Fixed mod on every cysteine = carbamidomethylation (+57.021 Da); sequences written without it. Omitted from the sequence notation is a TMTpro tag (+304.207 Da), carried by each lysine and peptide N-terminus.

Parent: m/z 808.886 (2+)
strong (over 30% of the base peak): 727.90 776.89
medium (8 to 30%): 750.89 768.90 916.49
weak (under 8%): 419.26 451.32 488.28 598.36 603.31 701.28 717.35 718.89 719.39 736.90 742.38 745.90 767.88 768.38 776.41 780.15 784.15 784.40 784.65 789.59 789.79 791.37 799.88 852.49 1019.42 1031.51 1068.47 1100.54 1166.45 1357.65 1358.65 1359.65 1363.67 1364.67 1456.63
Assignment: NS[+79.9663]DNGFM[+15.9949]K
Estimated probability: 99%
Formula: C53[13C]14H108N13[15N]4O24PS; Calculated monoisotopic mass: 1615.7563 Da; Intensity explained: 36%; Backbone bonds with an ion: 5 of 7; Order taken from the database: N4-F6
Assignments:
  419.26 b1
  451.32 y1
  488.28 b2-H3PO4
  598.36 y2
  603.31 b3-H3PO4
  701.28 b3
  717.35 b4-H3PO4
  776.89 precursor-CH4SO²⁺
  799.88 precursor-H2O²⁺
  852.49 y5-CH4SO
  916.49 y5
  1019.42 b6
  1031.51 y6
  1068.47 b7-H3PO4
  1100.54 y7-H3PO4
  1166.45 b7

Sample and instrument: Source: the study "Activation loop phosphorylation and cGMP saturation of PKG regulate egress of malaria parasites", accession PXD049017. The material is from Plasmodium falciparum 3D7. For digestion, trypsin was used. Fragmentation by CID; spectra measured on Orbitrap Eclipse.